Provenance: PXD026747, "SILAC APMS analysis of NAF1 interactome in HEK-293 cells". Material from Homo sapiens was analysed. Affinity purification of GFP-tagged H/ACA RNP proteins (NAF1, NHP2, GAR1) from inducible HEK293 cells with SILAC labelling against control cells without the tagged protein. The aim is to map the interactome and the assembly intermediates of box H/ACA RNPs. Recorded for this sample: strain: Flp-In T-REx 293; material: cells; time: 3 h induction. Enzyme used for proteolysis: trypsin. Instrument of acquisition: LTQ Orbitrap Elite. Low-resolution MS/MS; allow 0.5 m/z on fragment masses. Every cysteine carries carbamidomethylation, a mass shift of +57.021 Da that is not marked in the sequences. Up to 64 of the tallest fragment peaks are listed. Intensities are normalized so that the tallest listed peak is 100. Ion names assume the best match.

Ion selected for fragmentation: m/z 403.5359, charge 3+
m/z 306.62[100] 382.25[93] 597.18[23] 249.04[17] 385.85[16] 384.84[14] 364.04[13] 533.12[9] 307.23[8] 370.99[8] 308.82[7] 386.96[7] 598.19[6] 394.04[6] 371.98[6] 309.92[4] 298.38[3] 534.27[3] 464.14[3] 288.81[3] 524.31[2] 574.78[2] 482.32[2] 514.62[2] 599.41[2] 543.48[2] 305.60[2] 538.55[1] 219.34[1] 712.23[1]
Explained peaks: {"249.04": "y4^2", "306.62": "y5^2", "364.04": "y6^2", "464.14": "b4-18", "482.32": "b4", "597.18": "b5", "598.19": "b5 M+1", "712.23": "b6"}
Peptide matches:
1) R(+6.02)GM(+15.99)DDDR(+6.02)GPR(+6.02) (favoured, 75%)
2) something else (outside chance, 25%)